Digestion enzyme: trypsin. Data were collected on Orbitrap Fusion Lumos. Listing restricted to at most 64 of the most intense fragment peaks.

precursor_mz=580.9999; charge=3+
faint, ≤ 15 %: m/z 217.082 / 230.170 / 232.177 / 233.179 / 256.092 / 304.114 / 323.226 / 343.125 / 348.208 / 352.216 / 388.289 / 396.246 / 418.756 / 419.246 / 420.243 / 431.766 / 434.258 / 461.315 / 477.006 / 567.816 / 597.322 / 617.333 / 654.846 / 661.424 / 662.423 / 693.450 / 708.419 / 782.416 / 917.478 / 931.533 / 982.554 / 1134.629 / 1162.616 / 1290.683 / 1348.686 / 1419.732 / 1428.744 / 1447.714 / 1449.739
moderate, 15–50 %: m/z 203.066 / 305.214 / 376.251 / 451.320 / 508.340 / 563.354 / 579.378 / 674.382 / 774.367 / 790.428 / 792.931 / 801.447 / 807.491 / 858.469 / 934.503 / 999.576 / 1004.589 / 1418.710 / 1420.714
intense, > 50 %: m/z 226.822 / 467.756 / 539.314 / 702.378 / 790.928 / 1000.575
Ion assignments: 451.320 = y1 +K(tmtpro); 508.340 = y2 +G; 579.378 = y3 +A; 708.419 = y4 +E; 807.491 = y5 +V; 461.315 = b1 +(tmtpro)-R; 934.503 = b5; 467.756 = b5^2+; 1162.616 = b7 +VE; 617.333 = b8^2+ +A; 1290.683 = b9 +G; 917.478 = b5-17; 1134.629 = a7; 305.214 = cleaved tag
Interpretation: (tmtpro)-RWTADVEAGK(tmtpro) (0.99)
Elemental formula: C65[13C]14H127N17[15N]4O22 | Calculated monoisotopic mass: 1739.9816 Da | Bond coverage: 6 of 9 | Measured neutral mass: 1739.978 Da | Residues whose order the peaks leave open: W2-D5